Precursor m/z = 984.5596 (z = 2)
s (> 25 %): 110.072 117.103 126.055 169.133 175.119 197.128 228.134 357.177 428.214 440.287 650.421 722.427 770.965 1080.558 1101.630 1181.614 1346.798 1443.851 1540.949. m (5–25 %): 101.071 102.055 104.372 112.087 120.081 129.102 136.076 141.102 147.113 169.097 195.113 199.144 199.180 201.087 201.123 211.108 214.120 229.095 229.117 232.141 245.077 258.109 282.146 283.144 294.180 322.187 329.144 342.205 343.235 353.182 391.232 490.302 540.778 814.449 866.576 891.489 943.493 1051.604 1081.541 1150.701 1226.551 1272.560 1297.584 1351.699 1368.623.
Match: VQEAPPPVVATTQPLPPVK
How sure: confident
Elemental formula: C91H150N22O26
Mass error: -2.3 ppm
Share of listed intensity explained: 43%
Backbone bonds with an ion: 11 of 18
Organism: Bordetella bronchiseptica
Residues whose order the peaks leave open: V1-Q2, P7-V8, A10-Q13, P14-L15, P17-V18
Interpreted peaks:
ion	m/z
y1	147.113
y3	343.235
y4	440.287
y6	650.421
y10	1051.604
y11	1150.701
y13	1346.798
y14	1443.851
y14(2+)	722.427
y15(2+)	770.965
b2	228.134
b3	357.177
b4	428.214
y1-H2O	129.102
b2-NH3	211.108
int. PPV	294.180
int. QEA	329.144
int. PPPV	391.232
int. PPPVV	490.302
Q immonium	101.071
E immonium	102.055
Likely interfering peptide: LLDEFGLTHEQAAQAIGR, charge 2, m/z 985.02; its peaks: y1 175.119, y2 232.141, b3 342.205, y8 814.449, y9 943.493, y10 1080.558, y13 1351.699

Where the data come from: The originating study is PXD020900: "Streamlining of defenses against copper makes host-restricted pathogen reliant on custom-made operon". The sample derives from Bordetella bronchiseptica. Experimental condition: material: cells; medium: Stainer-Scholte medium. Enzyme: trypsin. Measurements were performed with Q Exactive as the instrument.